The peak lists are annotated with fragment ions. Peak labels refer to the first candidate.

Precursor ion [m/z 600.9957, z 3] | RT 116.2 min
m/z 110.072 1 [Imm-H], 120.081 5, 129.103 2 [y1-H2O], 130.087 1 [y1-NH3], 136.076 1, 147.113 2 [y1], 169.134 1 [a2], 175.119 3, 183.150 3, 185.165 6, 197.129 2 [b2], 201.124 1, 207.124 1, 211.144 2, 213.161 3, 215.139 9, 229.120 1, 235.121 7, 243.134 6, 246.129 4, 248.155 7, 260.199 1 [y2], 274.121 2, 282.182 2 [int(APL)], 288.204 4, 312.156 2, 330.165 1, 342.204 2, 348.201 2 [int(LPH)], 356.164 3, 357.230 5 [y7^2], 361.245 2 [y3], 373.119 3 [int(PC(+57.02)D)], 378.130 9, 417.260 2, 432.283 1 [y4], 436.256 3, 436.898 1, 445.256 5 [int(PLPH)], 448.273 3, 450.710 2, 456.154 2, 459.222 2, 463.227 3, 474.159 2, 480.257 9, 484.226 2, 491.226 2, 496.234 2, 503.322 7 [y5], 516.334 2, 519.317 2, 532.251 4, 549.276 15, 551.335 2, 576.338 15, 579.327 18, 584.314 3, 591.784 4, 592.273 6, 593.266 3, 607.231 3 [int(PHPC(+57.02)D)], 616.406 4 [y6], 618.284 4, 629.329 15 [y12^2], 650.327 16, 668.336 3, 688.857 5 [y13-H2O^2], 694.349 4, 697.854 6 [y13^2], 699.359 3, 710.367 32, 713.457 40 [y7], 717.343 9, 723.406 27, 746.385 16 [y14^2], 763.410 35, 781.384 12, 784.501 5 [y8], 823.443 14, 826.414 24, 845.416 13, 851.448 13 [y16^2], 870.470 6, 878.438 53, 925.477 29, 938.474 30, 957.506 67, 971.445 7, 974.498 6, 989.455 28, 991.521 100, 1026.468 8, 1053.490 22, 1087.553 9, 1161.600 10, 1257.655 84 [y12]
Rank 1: VPLPHPC(+57.02)DTAPLAATLK (prob. 99%)
PTMs: carbamidomethylation on C7 | Elemental formula: C81H133N21O23S | Theoretical neutral mass: 1799.9604 Da | Intensity explained: 23% | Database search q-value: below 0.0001 | Neutral mass: 1799.965 Da | Order not fixed by the main ion series: P6-T9

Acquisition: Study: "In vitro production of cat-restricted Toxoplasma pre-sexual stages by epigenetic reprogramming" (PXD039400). Species listed for the study: Homo sapiens and Toxoplasma gondii RH. Sample details: strain: RH AP2XII-1 mAID / AP2XI-2 mAID; material: infected human foreskin fibroblast cells; genotype: AP2XII-1 and AP2XI-2 conditional double knockdown (auxin-inducible degron); treatment: indole-3-acetic acid (AP2 depletion); time: 48 h; medium: DMEM with 10% fetal bovine serum. The protease here was trypsin. MS used: Q Exactive HF.